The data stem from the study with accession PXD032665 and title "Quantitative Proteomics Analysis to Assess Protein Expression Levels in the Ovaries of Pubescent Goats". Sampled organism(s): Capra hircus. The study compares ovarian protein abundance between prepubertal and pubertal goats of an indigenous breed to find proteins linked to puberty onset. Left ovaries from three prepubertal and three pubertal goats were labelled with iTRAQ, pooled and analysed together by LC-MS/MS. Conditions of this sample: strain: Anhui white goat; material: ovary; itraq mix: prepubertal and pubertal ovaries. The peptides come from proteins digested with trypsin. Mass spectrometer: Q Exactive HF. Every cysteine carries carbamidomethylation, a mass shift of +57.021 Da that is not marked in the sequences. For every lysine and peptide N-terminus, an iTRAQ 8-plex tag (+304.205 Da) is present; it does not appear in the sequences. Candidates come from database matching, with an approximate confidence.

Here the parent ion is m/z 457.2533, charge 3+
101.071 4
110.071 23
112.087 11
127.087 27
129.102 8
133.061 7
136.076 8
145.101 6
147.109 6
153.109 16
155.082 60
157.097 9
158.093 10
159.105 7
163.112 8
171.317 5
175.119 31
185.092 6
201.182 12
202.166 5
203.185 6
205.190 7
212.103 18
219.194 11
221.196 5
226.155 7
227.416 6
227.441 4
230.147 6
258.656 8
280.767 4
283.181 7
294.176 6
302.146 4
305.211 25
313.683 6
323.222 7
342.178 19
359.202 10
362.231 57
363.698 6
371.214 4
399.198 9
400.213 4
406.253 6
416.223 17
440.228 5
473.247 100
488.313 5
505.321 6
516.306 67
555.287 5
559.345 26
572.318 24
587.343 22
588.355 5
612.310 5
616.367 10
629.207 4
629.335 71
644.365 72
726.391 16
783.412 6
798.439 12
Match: GPGAGPGVGGPSR [0.99]
Modifications: only the fixed ones; Formula: C51[13C]7H96N19[15N]O18; Precursor mass error: -2.6 ppm; Intensity explained: 76%; Bonds covered: 10 of 12; Observed mass: 1368.738 Da; Order not shown by the fragments: P2-G3, P11-S12
Annotation:
ion	m/z
imm(R-NH3)	112.087
internal PG-CO	127.087
internal GV-CO	129.102
internal PG	155.082
internal GV	157.097
y1-NH3	158.093
y1	175.119
internal PS	185.092
internal GPG	212.103
tag ion	305.211
y3-NH3	342.178
y3	359.202
b1	362.231
y8++	363.698
y4-NH3	399.198
y4	416.223
y5	473.247
a3	488.313
b3	516.306
y6-NH3	555.287
a4	559.345
y6	572.318
b4	587.343
y7-NH3	612.310
a5	616.367
y7	629.335
b5	644.365
y8	726.391
y9	783.412
b7	798.439